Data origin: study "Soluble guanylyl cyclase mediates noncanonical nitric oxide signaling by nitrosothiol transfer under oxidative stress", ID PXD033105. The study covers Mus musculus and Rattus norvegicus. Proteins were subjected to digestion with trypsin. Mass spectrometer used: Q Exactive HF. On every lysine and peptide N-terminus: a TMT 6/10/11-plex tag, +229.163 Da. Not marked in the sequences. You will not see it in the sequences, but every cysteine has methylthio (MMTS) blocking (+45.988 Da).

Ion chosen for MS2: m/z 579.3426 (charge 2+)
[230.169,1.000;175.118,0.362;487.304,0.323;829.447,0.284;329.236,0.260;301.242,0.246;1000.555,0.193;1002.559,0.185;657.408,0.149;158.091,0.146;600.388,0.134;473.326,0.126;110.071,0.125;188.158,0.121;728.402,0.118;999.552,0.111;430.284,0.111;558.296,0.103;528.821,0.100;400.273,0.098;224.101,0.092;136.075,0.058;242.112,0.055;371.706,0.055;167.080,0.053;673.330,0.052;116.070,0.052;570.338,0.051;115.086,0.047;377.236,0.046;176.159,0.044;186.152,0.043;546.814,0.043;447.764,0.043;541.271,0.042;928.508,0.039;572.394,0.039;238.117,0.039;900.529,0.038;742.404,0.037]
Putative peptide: VTGIGPSAAR (99%)
Modifications: only the fixed ones
Formula: C47[13C]4H89N14[15N]O15
Mass error: -5.2 ppm
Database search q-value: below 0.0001
Measured neutral mass: 1156.671 Da
Residues the ladder does not order: P6-A9
Identified fragments:
  230.169 whole tag
  175.118 y1+
  487.304 b3+
  829.447 y9+
  329.236 b1+
  301.242 a1+
  657.408 b5+
  158.091 y1-NH3+
  600.388 b4+
  728.402 y8+
  430.284 b2+
  558.296 y6+
  224.101 internal GPS-H2O
  242.112 internal GPS
  570.338 prec-H2O++
  541.271 y6-NH3+
  572.394 a4+